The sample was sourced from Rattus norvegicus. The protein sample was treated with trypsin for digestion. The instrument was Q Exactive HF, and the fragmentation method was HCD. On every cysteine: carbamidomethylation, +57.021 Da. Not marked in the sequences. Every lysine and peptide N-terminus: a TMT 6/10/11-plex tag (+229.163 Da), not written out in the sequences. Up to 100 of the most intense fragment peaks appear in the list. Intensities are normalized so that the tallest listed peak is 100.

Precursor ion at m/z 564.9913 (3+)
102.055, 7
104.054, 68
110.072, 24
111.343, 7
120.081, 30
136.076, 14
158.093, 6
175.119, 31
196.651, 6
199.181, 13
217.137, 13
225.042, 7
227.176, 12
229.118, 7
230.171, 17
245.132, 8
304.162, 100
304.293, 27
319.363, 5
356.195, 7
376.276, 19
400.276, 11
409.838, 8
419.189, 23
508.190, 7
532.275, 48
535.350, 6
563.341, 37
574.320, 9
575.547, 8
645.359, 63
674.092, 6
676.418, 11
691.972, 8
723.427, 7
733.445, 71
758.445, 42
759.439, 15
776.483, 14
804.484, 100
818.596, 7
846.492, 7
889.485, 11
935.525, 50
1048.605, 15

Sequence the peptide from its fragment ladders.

The precursor ion (m/z 564.9913, charge 3+) has a neutral mass of 1691.952 Da.

y-ion ladder, read starting at the C-terminus, from H2O plus a proton (19.018):
y1 175.119: +156.101 = R
y2 304.162: +129.043 = E
y3 419.189: +115.027 = D
y4 532.275: +113.086 = L/I
y5 645.359: +113.084 = L/I
y6 758.445: +113.086 = L/I
y7 889.485: +131.040 = M
From the end of the y ladder to the whole peptide (MH+): 803.47 = residues not identified by this step

The b ladder begins at 1.007 (a proton) and is read from the N-terminus:
b2 400.276: +399.269 = a gap that could be A + V, or G + L/I, after taking off the terminal +229.16
b3 563.341: +163.065 = Y
b4 676.418: +113.077 = L/I
b5 733.445: +57.027 = G
b6 804.484: +71.039 = A
b7 935.525: +131.041 = M
b8 1048.605: +113.080 = L/I

Putting the steps together: <399.269>YLGAMLLLDER. This is not a full sequence. L is written for L/I.

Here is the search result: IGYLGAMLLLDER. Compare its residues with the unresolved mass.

[TMT6plex]-IG weighs 399.268, for the gap of 399.269.
The whole peptide comes to 1691.948 Da, against 1691.952 measured.

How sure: confident, 99%
Fragment ions:
102.055  imm E
104.054  imm M
136.076  imm Y
158.093  y1-NH3
175.119  y1
199.181  int. LL-CO
217.137  int. ML-CO
227.176  int. LL
229.118  int. LD
230.171  whole tag
245.132  int. ML
304.162  y2
400.276  b2
419.189  y3
532.275  y4
535.350  a3
563.341  b3
645.359  y5
676.418  b4
733.445  b5
758.445  y6
804.484  b6
889.485  y7
935.525  b7
1048.605  b8